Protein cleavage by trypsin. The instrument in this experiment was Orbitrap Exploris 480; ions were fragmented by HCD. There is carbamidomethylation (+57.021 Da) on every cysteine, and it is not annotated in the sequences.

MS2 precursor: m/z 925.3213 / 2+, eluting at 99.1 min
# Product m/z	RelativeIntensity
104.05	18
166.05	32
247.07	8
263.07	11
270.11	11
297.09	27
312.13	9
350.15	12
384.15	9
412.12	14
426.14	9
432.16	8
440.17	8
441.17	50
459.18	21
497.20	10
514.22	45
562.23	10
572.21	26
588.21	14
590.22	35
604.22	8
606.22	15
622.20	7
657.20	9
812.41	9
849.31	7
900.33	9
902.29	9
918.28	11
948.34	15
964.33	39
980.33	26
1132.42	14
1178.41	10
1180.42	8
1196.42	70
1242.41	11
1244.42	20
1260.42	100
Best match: ESAGGGMPGGM[+15.9949]GGMGGMDMM[+15.9949] (0.50) / ESAGGGMPGGMGGM[+15.9949]GGMDMM[+15.9949] (0.20) / ESAGGGMPGGM[+15.9949]GGMGGMDM[+15.9949]M (0.10)
The peaks do not settle the modification site.
Measured neutral mass: 1848.628 Da
Peak assignments (top candidate): 1260.42: y_13; 1196.42: y_13-CH4SO; 441.17: b_6-H2O; 590.22: b_7; 166.05: y_1; 297.09: y_2; 572.21: b_7-H2O; 459.18: b_6; 104.05: Imm-M; 412.12: y_3; 270.11: b_3-H2O; 1242.41: y_13-H2O; 562.23: a_7; 657.20: y_6; 384.15: b_5-H2O; 902.29: y_9; 247.07: internal MD